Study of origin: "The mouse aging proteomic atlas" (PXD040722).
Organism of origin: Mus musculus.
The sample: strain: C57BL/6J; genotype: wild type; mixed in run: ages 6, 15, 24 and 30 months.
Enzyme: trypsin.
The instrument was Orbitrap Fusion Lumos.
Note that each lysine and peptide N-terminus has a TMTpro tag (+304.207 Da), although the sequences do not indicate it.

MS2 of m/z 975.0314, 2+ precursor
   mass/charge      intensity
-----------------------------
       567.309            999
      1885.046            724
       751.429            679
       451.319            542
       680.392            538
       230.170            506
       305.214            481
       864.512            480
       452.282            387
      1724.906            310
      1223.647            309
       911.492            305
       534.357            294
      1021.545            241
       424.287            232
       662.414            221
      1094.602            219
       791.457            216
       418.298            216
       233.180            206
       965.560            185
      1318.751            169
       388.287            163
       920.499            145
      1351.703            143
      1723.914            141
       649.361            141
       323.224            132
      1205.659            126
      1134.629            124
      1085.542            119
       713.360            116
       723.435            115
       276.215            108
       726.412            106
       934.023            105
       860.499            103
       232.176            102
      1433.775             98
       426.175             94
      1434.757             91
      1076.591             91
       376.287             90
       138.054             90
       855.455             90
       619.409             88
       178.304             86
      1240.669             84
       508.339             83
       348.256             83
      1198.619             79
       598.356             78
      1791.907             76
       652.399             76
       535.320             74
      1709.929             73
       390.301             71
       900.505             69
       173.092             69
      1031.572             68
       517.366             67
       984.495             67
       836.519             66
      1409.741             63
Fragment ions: 451.319 -> y1 | 598.356 -> y2 | 726.412 -> y3 | 855.455 -> y4 | 984.495 -> y5 | 1085.542 -> y6 | 1198.619 -> y7 | 452.282 -> b1 | 567.309 -> b2 | 680.392 -> b3 | 751.429 -> b4 | 864.512 -> b5 | 965.560 -> b6 | 1094.602 -> b7 | 1223.647 -> b8 | 1351.703 -> b9 | 534.357 -> y2-CH4SO | 662.414 -> y3-CH4SO | 791.457 -> y4-CH4SO | 920.499 -> y5-CH4SO | 1021.545 -> y6-CH4SO | 1134.629 -> y7-CH4SO | 1205.659 -> y8-CH4SO | 1318.751 -> y9-CH4SO | 1433.775 -> y10-CH4SO | 1076.591 -> b7-H2O | 424.287 -> a1 | 652.399 -> a3 | 723.435 -> a4 | 836.519 -> a5 | 305.214 -> intact tag
Plausible peptides:
1) FDLALTEEQM[Oxidation]K [almost certain]
Matched intensity: 62%
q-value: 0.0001
From protein: Large ribosomal subunit protein bL19m (Mrpl19, Q9D338)
Residues the ladder does not order: none